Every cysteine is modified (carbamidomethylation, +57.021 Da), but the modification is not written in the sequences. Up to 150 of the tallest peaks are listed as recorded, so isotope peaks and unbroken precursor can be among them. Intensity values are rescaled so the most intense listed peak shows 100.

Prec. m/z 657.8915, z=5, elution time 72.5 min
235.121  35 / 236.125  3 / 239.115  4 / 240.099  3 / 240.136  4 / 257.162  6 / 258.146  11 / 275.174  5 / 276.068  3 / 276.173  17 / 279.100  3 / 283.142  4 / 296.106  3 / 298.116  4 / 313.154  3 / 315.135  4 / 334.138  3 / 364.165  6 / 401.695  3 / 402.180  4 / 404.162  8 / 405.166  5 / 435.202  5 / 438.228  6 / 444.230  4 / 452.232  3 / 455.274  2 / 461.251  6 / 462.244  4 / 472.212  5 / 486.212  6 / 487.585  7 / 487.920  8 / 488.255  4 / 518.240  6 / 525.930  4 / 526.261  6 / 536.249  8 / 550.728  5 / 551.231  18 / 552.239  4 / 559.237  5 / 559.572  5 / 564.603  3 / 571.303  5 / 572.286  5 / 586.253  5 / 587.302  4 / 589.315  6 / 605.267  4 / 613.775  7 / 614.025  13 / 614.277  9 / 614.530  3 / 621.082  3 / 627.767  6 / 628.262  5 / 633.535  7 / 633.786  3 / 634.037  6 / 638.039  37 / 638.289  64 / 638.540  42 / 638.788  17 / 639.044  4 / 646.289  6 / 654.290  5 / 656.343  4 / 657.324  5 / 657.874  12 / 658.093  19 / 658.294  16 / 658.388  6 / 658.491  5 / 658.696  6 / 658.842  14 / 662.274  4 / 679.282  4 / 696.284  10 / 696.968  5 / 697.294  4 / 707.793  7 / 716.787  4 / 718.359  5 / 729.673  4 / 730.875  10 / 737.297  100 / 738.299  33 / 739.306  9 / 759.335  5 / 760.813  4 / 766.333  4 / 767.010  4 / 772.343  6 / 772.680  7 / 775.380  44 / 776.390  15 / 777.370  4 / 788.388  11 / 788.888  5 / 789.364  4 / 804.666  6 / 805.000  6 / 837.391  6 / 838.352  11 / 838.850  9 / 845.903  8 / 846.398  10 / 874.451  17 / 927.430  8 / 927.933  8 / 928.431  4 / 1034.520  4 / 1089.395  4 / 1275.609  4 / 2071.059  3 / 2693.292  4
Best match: GEFKCDPHEATCYDDGKTYHVGEQWQK (confidence 0.99)
Elemental formula: C142H201N39O48S2
Precursor error: +8.6 ppm
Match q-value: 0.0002
Species: Mus musculus
Measured neutral mass: 3284.421 Da
Fragment ions:
m/z 257.16: y(2)-H2O
m/z 258.15: y(2)-NH3
m/z 275.17: y(2)
m/z 315.14: GEQ internal
m/z 334.14: b(3)
m/z 364.17: PHE internal
m/z 402.18: TYH internal
m/z 404.16: KCD internal
m/z 405.17: KCD internal isotope
m/z 435.20: PHEA internal
m/z 444.23: b(4)-H2O
m/z 461.25: y(3)
m/z 462.24: b(4)
m/z 486.21: b(8)++
m/z 487.59: y(12)+++
m/z 487.92: y(12)+++ isotope
m/z 488.26: y(12)+++ 2nd isotope
m/z 525.93: y(13)+++
m/z 526.26: y(13)+++ isotope
m/z 536.25: PHEAT internal
m/z 550.73: b(9)++
m/z 551.23: FKCD internal
m/z 552.24: FKCD internal isotope
m/z 571.30: y(4)-H2O
m/z 572.29: y(4)-NH3
m/z 586.25: b(10)++
m/z 589.32: y(4)
m/z 627.77: b(11)-H2O++
m/z 654.29: prec-H2O^5
m/z 696.28: PHEATC internal
m/z 707.79: b(12)-H2O++
m/z 716.79: b(12)++
m/z 718.36: y(5)
m/z 730.88: y(12)++
m/z 737.30: b(6)
m/z 738.30: b(6) isotope
m/z 739.31: b(6) 2nd isotope
m/z 772.34: y(19)+++
m/z 772.68: y(19)+++ isotope
m/z 775.38: y(6)
m/z 776.39: y(6) isotope
m/z 788.39: y(13)++
m/z 788.89: y(13)++ isotope
m/z 804.67: b(20)+++
m/z 805.00: b(20)+++ isotope
m/z 837.39: y(14)-NH3++
m/z 845.90: y(14)++
m/z 846.40: y(14)++ isotope
m/z 874.45: y(7)
m/z 927.43: y(15)++
m/z 927.93: y(15)++ isotope
m/z 928.43: y(15)++ 2nd isotope
m/z 1275.61: y(10)

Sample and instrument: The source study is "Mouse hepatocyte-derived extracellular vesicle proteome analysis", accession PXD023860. Sample origin: Mus musculus. Experimental condition: strain: AML12; material: extracellular vesicles from hepatocyte conditioned medium; genotype: wild type; medium: serum-free medium; time: 48 h conditioning; extract: ultracentrifugation EV pellet. For digestion, trypsin was used. Instrument of acquisition: Q Exactive.